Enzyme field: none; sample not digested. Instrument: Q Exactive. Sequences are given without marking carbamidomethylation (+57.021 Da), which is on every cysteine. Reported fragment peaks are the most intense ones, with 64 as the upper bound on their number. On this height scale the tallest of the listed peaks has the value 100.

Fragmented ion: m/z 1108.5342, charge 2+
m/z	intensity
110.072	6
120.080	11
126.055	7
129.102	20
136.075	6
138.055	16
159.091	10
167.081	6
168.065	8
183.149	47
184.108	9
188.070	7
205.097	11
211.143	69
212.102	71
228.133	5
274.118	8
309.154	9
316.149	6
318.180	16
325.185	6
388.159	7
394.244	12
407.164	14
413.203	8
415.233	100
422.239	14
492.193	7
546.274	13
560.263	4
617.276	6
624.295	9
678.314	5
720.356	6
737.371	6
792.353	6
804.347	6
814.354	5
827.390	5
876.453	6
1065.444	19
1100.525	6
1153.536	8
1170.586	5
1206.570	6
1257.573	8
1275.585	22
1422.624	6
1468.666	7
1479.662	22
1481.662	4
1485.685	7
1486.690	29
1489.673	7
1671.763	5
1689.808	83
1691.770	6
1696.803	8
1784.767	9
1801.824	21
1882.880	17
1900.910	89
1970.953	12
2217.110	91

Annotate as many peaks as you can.
Imm-W 159.091
internal IP-CO 183.149
internal PN-CO 184.108
y1 205.097
internal IP 211.143
internal PN 212.102
internal PNP 309.154
b3 316.149
y2 318.180
internal IPN 325.185
b4 413.203
y3 415.233
internal IPNP 422.239
y4 546.274
b6 624.295
b7-NH3 720.356
b7 737.371
b16-NH3 2+ 827.390
y7 876.453
y10 1206.570
y12 1422.624
b14 1468.666
y13 1479.662
y15-H2O 1671.763
y15 1689.808
b17-NH3 1784.767
b17 1801.824
y17-H2O 1882.880
y17 1900.910

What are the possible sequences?
SDIPNPIGSENSEKTTMPLW (prob. 99%)

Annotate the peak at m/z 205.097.
The m/z 205.097 peak is y1, meaning the last residue (W), charge 1+.